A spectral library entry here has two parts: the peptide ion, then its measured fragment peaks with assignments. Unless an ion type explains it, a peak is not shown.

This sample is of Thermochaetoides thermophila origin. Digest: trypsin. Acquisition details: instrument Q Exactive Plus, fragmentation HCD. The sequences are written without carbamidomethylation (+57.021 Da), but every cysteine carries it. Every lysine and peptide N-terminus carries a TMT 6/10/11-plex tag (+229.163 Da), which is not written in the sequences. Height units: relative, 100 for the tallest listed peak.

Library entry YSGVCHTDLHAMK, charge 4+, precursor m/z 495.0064
110.071/100 <immonium H>,
133.043/21 <immonium C(cam)>,
136.076/2 <immonium Y>,
209.103/3 <int HA>,
223.155/3 <int LH-CO>,
230.170/14 <tag ion>,
239.114/3 <int HT>,
251.150/9 <int LH>,
270.101/2 <int CH-CO>,
298.096/7 <int CH>,
322.187/3 <int LHA>,
336.130/2 <int HTD-H2O>,
354.140/7 <int HTD>,
358.209/18 <y4²⁺>,
365.238/2 <a1>,
376.275/43 <y1>,
393.233/7 <b1>,
394.548/3 <y8³⁺>,
414.751/10 <y5²⁺>,
447.892/3 <y9³⁺>,
453.228/4 <int LHAM>,
462.255/3 <b2-H2O>,
467.225/21 <b6²⁺>,
472.265/3 <y6²⁺>,
480.265/13 <b2>,
490.506/2 <parent-H2O⁴⁺>,
490.754/2 <parent-NH3⁴⁺>,
507.315/60 <y2>,
508.744/3 <b7-H2O²⁺>,
509.291/2 <a3>,
514.171/5 <int CHTD>,
517.750/7 <b7²⁺>,
519.276/2 <b3-H2O>,
522.789/12 <y7²⁺>,
537.287/53 <b3>,
566.258/20 <b8-H2O²⁺>,
575.263/81 <b8²⁺>,
578.353/69 <y3>,
582.313/7 <y8-H2O²⁺>,
591.318/14 <y8²⁺>,
608.360/15 <a4>,
622.800/6 <b9-H2O²⁺>,
631.805/25 <b9²⁺>,
636.355/33 <b4>,
662.327/2 <y9-H2O²⁺>,
662.826/3 <y9-NH3²⁺>,
671.334/6 <y9²⁺>,
700.336/2 <b10²⁺>,
715.413/9 <y4>,
768.391/5 <a5>,
796.386/17 <b5>,
828.496/3 <y5>,
943.525/3 <y6>,
1044.572/2 <y7>
Estimated probability: 99%

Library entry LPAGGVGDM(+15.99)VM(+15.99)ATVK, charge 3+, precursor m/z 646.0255
191.084/7 <int M(+15.99)A-CO>,
219.079/13 <int M(+15.99)A>,
219.115/6 <int M(+15.99)V-CO>,
230.170/35 <tag ion>,
247.110/9 <int M(+15.99)V>,
263.069/11 <int DM(+15.99)>,
315.258/15 <a1>,
320.090/32 <int GDM(+15.99)>,
343.253/52 <b1>,
376.275/100 <y1>,
388.729/6 <y5-H2O²⁺>,
419.157/6 <int VGDM(+15.99)>,
475.343/64 <y2>,
511.343/18 <b3>,
558.380/7 <y3-H2O>,
568.365/20 <b4>,
576.391/91 <y3>,
624.695/6 <parent-CH4SO³⁺>,
625.386/83 <b5>,
696.460/20 <a6>,
724.455/64 <b6>,
730.464/55 <y5-CH4SO>,
776.453/5 <y5-H2O>,
781.475/23 <b7>,
794.462/45 <y5>,
893.533/11 <y6>,
896.502/91 <b8>,
979.543/15 <b9-CH4SO>,
1043.536/42 <b9>,
1078.599/5 <b10-CH4SO>,
1114.605/5 <a10>,
1142.604/14 <b10>
Estimated probability: 99%

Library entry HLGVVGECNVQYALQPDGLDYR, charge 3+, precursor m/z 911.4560
101.070/6 <immonium Q>,
110.071/3 <immonium H>,
133.042/6 <immonium C(cam)>,
136.075/10 <immonium Y>,
175.118/13 <y1>,
230.170/18 <tag ion>,
242.149/5 <int LQ>,
264.133/5 <int QY-CO>,
275.080/12 <int CN>,
292.128/7 <int QY>,
318.704/4 <b4²⁺>,
338.181/67 <y2>,
347.101/4 <int GEC>,
363.165/5 <int QYA>,
367.228/9 <b1>,
368.236/4 <b5²⁺>,
374.148/4 <int CNV>,
396.749/7 <b6²⁺>,
453.207/7 <y3>,
461.270/15 <b7²⁺>,
480.311/13 <b2>,
498.218/5 <int PDGLD>,
537.333/14 <b3>,
541.286/17 <b8²⁺>,
589.301/3 <b9-H2O²⁺>,
598.307/52 <b9²⁺>,
608.407/9 <a4>,
623.313/44 <y5>,
636.402/43 <b4>,
647.841/50 <b10²⁺>,
703.358/8 <b11-NH3²⁺>,
703.859/11 <b11-NH3²⁺ 13C>,
711.870/30 <b11²⁺>,
735.469/41 <b5>,
738.339/6 <y6>,
784.888/5 <b12-NH3²⁺>,
792.492/11 <b6>,
793.402/21 <b12²⁺>,
817.379/4 <y7-H2O>,
818.369/4 <y7-NH3>,
828.921/5 <b13²⁺>,
829.423/9 <b13²⁺ 13C>,
835.392/100 <y7>,
893.543/4 <a7>,
921.533/32 <b7>,
945.445/4 <y8-H2O>,
946.430/10 <y8-NH3>,
963.450/21 <y8>,
1076.536/29 <y9>,
1081.564/6 <b8>,
1147.570/31 <y10>,
1195.611/20 <b9>,
1266.680/6 <a10>,
1294.674/15 <b10>,
1310.632/23 <y11>,
1421.675/6 <y12-NH3>,
1438.693/11 <y12>,
1439.694/11 <y12 13C>
Estimated probability: 99%